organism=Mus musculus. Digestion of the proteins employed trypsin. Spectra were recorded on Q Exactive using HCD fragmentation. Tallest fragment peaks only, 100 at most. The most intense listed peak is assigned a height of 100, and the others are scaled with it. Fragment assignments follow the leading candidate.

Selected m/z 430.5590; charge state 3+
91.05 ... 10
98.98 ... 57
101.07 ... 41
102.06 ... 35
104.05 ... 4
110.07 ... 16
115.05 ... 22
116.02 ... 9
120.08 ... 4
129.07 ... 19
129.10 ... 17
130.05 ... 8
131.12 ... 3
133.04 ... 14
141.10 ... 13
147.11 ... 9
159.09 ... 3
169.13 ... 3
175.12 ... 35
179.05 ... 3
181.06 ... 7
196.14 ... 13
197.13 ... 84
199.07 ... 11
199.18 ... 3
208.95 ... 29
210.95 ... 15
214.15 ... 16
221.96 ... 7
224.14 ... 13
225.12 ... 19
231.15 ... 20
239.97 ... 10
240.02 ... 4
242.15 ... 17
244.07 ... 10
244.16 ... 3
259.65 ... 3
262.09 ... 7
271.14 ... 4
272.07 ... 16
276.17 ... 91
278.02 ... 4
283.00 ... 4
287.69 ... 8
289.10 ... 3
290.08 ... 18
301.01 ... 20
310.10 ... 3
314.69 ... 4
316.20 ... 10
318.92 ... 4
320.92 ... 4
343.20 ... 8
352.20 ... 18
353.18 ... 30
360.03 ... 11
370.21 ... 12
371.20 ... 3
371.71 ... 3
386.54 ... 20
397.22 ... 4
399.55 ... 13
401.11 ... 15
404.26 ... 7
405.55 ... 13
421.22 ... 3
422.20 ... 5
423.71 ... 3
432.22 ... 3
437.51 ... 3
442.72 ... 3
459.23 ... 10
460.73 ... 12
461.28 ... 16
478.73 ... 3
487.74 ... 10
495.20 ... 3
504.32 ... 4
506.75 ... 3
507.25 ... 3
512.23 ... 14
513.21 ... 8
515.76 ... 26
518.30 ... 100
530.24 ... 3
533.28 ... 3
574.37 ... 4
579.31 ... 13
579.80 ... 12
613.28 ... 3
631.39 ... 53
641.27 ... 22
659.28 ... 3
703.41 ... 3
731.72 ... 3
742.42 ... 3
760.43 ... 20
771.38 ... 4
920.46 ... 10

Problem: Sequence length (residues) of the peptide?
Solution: 9 amino acid residues.

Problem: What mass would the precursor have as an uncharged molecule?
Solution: 1288.655 Da [(m/z − 1.00728) × 3].

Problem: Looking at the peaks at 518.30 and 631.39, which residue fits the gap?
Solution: Taking the difference yields 113.09, in agreement with leucine or isoleucine (L/I), residue mass 113.08.

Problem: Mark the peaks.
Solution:
a1	101.07
immonium E	102.06
immonium C(cam)	133.04
y1	175.12
a2	214.15
b2-H2O	224.14
b2-NH3	225.12
b2	242.15
y3 2+	259.65
C(+57.02)E-CO internal	262.09
C(+57.02)E-H2O internal	272.07
y2	276.17
QC(+57.02) internal	289.10
C(+57.02)E internal	290.08
y4 2+	316.20
b3-H2O	352.20
b3-NH3	353.18
b3	370.21
y5-H2O 2+	371.71
y6 2+	460.73
b4-H2O	512.23
b4-NH3	513.21
y7-H2O 2+	515.76
y3	518.30
b4	530.24
y4	631.39
b5-H2O	641.27
b5	659.28
y5-H2O	742.42
y5	760.43
y6	920.46

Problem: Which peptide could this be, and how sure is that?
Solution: QLQC(+57.02)ELK(+114.04)TR - 0.99

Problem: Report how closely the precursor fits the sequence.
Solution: Calculation gives m/z 430.5592, hence an error of -0.5 ppm.

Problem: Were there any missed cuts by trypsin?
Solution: No missed cleavages.

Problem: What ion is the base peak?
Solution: The ion y3 accounts for m/z 518.30: the last 3 residues (KTR), charge 1+.